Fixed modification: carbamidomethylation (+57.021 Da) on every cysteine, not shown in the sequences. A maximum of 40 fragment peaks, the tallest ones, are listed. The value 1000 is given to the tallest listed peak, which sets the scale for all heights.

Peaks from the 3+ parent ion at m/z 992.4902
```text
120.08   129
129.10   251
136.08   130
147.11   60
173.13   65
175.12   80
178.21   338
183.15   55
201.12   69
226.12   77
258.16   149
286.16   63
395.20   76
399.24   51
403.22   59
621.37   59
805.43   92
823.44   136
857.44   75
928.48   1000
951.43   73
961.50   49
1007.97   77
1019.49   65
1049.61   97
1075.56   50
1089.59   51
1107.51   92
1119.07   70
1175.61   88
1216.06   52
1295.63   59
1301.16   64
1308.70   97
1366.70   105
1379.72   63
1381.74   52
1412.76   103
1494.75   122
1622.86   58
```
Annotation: y1 +R 175.12; y3 +GY 395.20; y5 +LI 621.37; y6 +W[+15.9949] 823.44; y8 +LI 1049.61; y11 +GSD 1308.70; y12 +A 1379.72; y13 +D 1494.75; y14 +K 1622.86; y17++ +EGL 961.50; y19++ +DL 1075.56; y20++ +S 1119.07; y21++ +L 1175.61; Imm-Y 136.08
Candidates, best first:
1. SSSNSYLSDLEGLKDAGSDLIW[+15.9949]LIGYR, very high
PTMs: oxidation on W22; Cleavages seen: 13 of 26

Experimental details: The sample is from Borreliella burgdorferi. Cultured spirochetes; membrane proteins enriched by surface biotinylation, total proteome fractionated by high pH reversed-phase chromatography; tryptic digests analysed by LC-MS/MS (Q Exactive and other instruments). Sample conditions: run type: fraction series; strain: B31-5A4; extract: total proteome, high pH reversed-phase fractionation; fraction: fraction 9.